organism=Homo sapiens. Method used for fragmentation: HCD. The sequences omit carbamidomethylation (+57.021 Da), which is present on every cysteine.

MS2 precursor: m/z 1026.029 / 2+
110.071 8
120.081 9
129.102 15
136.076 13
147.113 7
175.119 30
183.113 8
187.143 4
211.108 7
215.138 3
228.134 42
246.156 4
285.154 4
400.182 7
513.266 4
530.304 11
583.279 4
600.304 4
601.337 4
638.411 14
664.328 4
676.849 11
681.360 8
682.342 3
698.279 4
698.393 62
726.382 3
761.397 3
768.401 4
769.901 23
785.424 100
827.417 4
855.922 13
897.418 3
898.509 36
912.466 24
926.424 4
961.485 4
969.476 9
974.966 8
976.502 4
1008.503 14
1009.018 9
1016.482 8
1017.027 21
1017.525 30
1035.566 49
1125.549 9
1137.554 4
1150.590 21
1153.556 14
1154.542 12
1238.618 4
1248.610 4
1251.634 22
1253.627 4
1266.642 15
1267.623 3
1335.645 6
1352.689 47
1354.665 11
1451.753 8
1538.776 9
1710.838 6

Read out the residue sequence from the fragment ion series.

Precursor neutral mass is 2050.043 Da (m/z 1026.029, charge state 2+).

y-ion series, C-terminus onward, starting at 19.018 (water plus a proton):
y1 175.119: +156.101 = R
y2 246.156: +71.037 = A
y? 530.304: +284.148 = perhaps Q + R (order unknown)
y? 601.337: +71.033 = A
y? 698.393: +97.056 = P
y? 785.424: +87.031 = S
y? 898.509: +113.085 = L/I
y? 1035.566: +137.057 = H
y? 1150.590: +115.024 = D
y? 1251.634: +101.044 = T
y? 1352.689: +101.055 = T
y? 1451.753: +99.064 = V
y? 1538.776: +87.023 = S
y? 1710.838: +172.062 = perhaps D + G (order unknown)
MH+ exceeds the last y ion by 340.21, corresponding to residues left unassigned

From the N-terminus, the b series, with one proton (1.007) as its origin:
b2 228.134: +227.127 = perhaps A + R, or L/I + N, or Q + V (order unknown)
b? 513.266: +285.132 = perhaps E + R, or V + W (order unknown)
b? 600.304: +87.038 = S
b? 1016.482: +416.178 = residues left unassigned
b? 1153.556: +137.074 = H
b? 1266.642: +113.086 = L/I

Joining the ladders at b 228.134 and y 1710.838: 113.09 = L/I

Putting the steps together: [gap 227.127]L[gap 172.062]SVTTDHLSPA[gap 284.148]AR. This is not a full sequence. Leu and Ile weigh the same, so both are written L.

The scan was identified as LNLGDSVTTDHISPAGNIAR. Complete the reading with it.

Gap 227.127 -> LN (227.127)
Gap 172.062 -> GD (172.048)
Gap 284.148 -> GNI (284.148)
The whole peptide comes to 2050.044 Da, against 2050.043 measured.

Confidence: very strong, 99%
Annotated peaks:
* 175.119 = y1
* 246.156 = y2
* 530.304 = y5
* 601.337 = y6
* 698.393 = y7
* 785.424 = y8
* 898.509 = y9
* 1035.566 = y10
* 1150.590 = y11
* 1251.634 = y12
* 1352.689 = y13
* 676.849 = y13(2+)
* 1451.753 = y14
* 726.382 = y14(2+)
* 1538.776 = y15
* 769.901 = y15(2+)
* 827.417 = y16(2+)
* 1710.838 = y17
* 855.922 = y17(2+)
* 912.466 = y18(2+)
* 969.476 = y19(2+)
* 228.134 = b2
* 513.266 = b5
* 600.304 = b6
* 1016.482 = b10
* 1153.556 = b11
* 1266.642 = b12
* 768.401 = y8-NH3
* 211.108 = b2-NH3
* 681.360 = b7-H2O
* 682.342 = b7-NH3
* 1248.610 = b12-H2O
* 1335.645 = b13-H2O
* 1125.549 = a11
* 1017.027 = parent-H2O(2+)
* 1017.525 = parent-NH3(2+)
* 285.154 = int(NLG)
* 400.182 = int(NLGD)
* 110.071 = immonium H